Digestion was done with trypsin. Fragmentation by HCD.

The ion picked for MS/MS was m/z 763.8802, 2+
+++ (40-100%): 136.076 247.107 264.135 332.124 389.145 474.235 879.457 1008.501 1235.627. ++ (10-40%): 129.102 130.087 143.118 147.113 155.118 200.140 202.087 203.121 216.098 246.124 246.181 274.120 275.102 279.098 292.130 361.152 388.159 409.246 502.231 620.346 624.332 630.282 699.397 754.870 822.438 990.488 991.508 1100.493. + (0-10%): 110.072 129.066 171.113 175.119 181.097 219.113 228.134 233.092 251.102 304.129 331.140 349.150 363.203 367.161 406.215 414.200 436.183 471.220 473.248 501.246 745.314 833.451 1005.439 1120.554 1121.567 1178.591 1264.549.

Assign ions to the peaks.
{"147.113": "y1", "246.181": "y2", "409.246": "y3", "624.332": "y5", "822.438": "y7", "879.457": "y8", "1008.501": "y9", "1178.591": "y11", "1235.627": "y12", "292.130": "b2", "349.150": "b3", "129.102": "y1-18", "130.087": "y1-17", "990.488": "y9-18", "274.120": "b2-18", "275.102": "b2-17", "331.140": "b3-18", "332.124": "b3-17", "388.159": "b4-18", "389.145": "b4-17", "501.246": "b5-18", "502.231": "b5-17", "630.282": "b6-18", "1100.493": "b11-18", "1264.549": "b12-17", "264.135": "a2", "754.870": "precursor-18(2+)", "143.118": "internal-GI-28", "171.113": "internal-GI", "216.098": "internal-SQ", "228.134": "internal-GGI", "414.200": "internal-PTSQ", "136.076": "Y immonium"}

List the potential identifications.
QYGGIEGPTSQYVK
Confidence in the match: 0.99

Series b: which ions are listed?
b2 and b3.

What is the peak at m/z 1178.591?
The peak at m/z 1178.591 comes from y11, that is, the last 11 residues (GIEGPTSQYVK), charge 1+.

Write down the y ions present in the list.
y1, y2, y3, y5, y7, y8, y9, y11 and y12.